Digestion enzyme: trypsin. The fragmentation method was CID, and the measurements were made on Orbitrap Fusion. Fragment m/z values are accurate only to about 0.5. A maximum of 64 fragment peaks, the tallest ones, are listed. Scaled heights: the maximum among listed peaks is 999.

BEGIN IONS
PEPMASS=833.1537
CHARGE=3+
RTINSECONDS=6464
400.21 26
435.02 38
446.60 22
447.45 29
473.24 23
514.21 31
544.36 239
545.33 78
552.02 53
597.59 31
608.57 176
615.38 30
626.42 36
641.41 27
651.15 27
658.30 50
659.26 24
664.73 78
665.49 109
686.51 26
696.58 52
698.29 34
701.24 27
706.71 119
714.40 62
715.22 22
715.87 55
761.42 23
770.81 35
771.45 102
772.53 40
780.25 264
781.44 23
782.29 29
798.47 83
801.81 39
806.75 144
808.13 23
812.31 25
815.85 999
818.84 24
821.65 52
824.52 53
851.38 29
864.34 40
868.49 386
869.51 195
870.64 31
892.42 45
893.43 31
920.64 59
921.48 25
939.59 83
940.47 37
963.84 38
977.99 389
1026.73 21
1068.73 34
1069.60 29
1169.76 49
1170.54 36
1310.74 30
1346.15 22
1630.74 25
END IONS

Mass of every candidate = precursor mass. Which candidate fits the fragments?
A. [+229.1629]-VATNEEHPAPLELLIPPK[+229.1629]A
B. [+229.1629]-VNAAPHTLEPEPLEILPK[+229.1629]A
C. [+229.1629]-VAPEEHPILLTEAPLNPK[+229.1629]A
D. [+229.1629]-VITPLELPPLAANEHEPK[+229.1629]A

Candidate C: [+229.1629]-VAPEEHPILLTEAPLNPK[+229.1629]A.

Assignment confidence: confident
Fragment matches: 544.36: y3, 658.30: y4, 771.45: y5, 868.49: y6, 939.59: y7, 1068.73: y8, 1169.76: y9, 698.29: y11^2+, 400.21: b2, 626.42: b4, 892.42: b6, 608.57: b9^2+, 780.25: b12^2+, 815.85: b13^2+, 920.64: b15^2+, 977.99: b16^2+, 1310.74: b10-H2O, 706.71: b11-H2O^2+, 806.75: b13-H2O^2+, 545.33: y3 M+1, 659.26: y4 M+1, 772.53: y5 M+1, 869.51: y6 M+1, 893.43: b6 M+1, 940.47: y7 M+1, 1069.60: y8 M+1